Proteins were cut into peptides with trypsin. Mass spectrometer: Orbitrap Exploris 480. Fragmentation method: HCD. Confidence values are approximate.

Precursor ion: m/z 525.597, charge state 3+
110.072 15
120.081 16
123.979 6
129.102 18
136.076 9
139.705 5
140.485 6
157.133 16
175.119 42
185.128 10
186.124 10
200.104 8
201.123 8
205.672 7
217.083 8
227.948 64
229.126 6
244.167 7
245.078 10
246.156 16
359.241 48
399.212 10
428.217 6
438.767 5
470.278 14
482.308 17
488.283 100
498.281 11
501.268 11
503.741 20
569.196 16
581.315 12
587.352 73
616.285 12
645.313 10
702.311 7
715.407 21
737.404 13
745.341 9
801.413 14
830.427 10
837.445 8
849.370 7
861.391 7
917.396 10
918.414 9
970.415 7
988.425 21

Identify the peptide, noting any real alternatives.
GKSEVDEN(+0.98)GAVEIAR
How sure: 0.98
Other contenders: none in contention

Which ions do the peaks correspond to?
488.28 (y4+), 587.35 (y5+), 359.24 (y3+), 175.12 (y1+), 715.41 (y7+), 988.43 (b10+), 157.13 (int(IA-CO)), 246.16 (y2+), 470.28 (y4-H2O+), 501.27 (b5+), 245.08 (int(DE)), 186.12 (b2+), 917.40 (b9+), 185.13 (int(IA)), 745.34 (b7+), 217.08 (int(SE)), 970.42 (b10-H2O+), 229.13 (y2-NH3+)

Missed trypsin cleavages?
missed=1; after K2.

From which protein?
cAMP-dependent protein kinase type II-beta regulatory subunit (PRKAR2B, G5C2D5, Heterocephalus glaber), residues 328 to 342.

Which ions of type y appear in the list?
y1, y2, y3, y4, y5 and y7.